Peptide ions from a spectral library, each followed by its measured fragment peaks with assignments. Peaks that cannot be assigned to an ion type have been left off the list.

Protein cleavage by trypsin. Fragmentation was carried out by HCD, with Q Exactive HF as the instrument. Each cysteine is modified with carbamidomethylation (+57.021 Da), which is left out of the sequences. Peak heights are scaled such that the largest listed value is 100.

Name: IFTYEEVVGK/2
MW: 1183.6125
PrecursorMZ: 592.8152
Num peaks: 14
120.081 100 imm F
129.102 30 y1-H2O
130.086 12 y1-NH3
136.076 35 imm Y
147.113 18 y1
204.134 18 y2
233.165 98 a2
256.164 10 int VVG
261.159 52 b2
303.201 15 y3
402.268 10 y4
584.306 16 parent-NH3^2+
823.420 12 y7
924.464 70 y8
Assignment confidence: 0.99